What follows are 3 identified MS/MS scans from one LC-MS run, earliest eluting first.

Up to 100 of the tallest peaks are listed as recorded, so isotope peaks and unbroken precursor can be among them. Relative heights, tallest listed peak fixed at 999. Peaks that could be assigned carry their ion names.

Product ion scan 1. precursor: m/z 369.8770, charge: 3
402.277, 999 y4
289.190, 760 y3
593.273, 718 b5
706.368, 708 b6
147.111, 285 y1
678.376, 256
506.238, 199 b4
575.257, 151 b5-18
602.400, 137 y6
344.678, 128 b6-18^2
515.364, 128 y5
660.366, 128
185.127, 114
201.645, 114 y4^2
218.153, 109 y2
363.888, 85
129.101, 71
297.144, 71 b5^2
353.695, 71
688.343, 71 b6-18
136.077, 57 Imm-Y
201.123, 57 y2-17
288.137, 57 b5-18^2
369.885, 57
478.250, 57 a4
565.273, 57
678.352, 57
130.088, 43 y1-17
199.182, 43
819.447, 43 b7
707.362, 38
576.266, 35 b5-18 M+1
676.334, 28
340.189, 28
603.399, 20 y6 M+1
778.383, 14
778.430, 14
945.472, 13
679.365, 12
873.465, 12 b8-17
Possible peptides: {"GRYESLIAAK": 0.99}
Modifications: none
Elemental formula: C49H82N14O15
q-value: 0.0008

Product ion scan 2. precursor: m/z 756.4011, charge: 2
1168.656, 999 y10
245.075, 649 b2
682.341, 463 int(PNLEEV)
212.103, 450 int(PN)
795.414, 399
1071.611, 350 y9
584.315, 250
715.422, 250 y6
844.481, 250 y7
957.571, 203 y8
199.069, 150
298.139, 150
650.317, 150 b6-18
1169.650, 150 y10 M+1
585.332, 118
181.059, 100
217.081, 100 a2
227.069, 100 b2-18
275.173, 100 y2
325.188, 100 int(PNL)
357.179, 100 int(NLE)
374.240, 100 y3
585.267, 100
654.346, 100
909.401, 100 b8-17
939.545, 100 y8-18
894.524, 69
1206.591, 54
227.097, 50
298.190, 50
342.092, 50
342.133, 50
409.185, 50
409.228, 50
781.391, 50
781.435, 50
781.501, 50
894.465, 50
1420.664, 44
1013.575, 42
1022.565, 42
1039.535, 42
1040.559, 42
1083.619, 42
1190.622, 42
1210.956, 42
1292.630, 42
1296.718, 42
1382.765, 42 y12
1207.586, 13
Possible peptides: {"EDVPNLEEVIVQK": 0.99}
Modifications: none
Elemental formula: C66H110N16O24
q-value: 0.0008

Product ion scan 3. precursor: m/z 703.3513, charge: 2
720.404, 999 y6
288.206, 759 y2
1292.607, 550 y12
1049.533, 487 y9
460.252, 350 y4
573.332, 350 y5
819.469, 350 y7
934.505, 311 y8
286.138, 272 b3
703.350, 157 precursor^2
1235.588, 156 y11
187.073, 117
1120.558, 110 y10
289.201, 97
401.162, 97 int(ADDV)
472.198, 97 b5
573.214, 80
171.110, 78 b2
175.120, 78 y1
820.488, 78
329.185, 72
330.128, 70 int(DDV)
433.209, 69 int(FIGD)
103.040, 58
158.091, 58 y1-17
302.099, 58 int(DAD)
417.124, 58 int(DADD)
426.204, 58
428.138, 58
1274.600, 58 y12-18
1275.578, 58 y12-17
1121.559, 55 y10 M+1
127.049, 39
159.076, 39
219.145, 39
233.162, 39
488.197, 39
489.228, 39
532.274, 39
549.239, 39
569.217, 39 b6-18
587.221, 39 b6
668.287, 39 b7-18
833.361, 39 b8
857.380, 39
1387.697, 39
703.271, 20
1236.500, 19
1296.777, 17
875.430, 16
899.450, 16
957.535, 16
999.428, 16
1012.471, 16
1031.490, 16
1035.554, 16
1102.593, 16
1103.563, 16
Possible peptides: {"IGDADDVFIGDIR": 0.99}
Modifications: none
Elemental formula: C61H96N16O22
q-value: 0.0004

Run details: Sample source (organism): Cicer arietinum. Phosphoproteome study of chickpea seeds across three sequential developmental phases (nutrient synthesis, accumulation and utilization), spanning the photoheterotrophic developing seed to mature and germinating seeds. TiO2-enriched phosphopeptides from each phase were analysed in triplicate. The protease here was trypsin. The peptides were measured on TripleTOF 6600.